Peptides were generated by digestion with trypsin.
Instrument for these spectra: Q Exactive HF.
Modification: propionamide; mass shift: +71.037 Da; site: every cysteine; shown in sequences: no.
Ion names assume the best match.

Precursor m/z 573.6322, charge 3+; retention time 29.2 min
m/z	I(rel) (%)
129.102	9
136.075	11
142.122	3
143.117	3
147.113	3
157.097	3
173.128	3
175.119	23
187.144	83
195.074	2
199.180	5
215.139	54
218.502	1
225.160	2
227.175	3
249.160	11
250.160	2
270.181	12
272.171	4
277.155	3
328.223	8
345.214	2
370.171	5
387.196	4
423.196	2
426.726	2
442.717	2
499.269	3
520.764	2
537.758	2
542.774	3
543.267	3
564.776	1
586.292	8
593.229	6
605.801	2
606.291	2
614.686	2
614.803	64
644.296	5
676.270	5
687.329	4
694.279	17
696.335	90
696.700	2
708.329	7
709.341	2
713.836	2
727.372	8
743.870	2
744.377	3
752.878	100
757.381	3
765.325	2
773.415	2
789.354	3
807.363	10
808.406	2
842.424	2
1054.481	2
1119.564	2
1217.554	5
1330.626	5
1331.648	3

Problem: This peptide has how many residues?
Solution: It has 16 residues.

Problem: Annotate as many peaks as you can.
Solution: 752.88 is y14^2+, 696.34 is y13^2+, 187.14 is a2, 614.80 is y12^2+, 215.14 is b2, 175.12 is y1, 136.08 is imm. Y, 249.16 is int IY-CO, 129.10 is int GV-CO, 328.22 is b3, 727.37 is y7, 586.29 is y11^2+, 370.17 is y3-NH3, 199.18 is int II-CO, 387.20 is y3, 687.33 is y13-H2O^2+, 157.10 is int GV, 227.18 is int II, 744.38 is y14-H2O^2+ iso1, 277.16 is int IY, 542.77 is y10^2+, 606.29 is y12-NH3^2+, 743.87 is y14-H2O^2+, 605.80 is y12-H2O^2+

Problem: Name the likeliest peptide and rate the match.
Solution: TIIYGSSNRPSGVPDR
Probability correct: 0.98

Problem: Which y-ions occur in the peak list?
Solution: y1, y3, y7, y10, y11, y12, y13 and y14.

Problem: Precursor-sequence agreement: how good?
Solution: Error 0.0 ppm vs. calculated m/z 573.6322.